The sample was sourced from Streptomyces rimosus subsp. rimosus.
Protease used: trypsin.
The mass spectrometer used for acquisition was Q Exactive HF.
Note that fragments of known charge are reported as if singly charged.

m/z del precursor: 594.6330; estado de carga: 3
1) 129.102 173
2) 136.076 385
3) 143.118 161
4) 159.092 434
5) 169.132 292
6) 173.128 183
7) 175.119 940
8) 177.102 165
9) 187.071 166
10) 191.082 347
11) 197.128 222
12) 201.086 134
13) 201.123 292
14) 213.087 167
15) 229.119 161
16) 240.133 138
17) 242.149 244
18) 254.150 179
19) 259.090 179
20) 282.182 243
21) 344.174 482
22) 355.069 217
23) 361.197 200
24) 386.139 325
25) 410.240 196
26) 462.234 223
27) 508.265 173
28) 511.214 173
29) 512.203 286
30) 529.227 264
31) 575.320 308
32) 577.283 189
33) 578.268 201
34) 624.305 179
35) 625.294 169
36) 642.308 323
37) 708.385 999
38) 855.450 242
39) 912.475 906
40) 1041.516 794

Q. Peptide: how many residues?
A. The peptide has 15 residues.

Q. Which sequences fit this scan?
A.
1. QAAEELVEGFLSFWR	very high, 99%

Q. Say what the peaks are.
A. 159.092 Imm-W, 173.128 int(LS-28), 175.119 y1, 187.071 int(EG), 201.086 int(AE), 201.123 int(LS), 229.119 int(VE), 344.174 y2-17, 361.197 y2, 508.265 y3, 511.214 b5-18, 512.203 b5-17, 529.227 b5, 577.283 y4-18, 578.268 y4-17, 624.305 b6-18, 625.294 b6-17, 642.308 b6, 708.385 y5, 855.450 y6, 912.475 y7, 1041.516 y8

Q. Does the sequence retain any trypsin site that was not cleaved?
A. No, none.

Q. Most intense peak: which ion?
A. The annotation at m/z 708.385 is y5, which stands for the last 5 residues (LSFWR), charge 1+.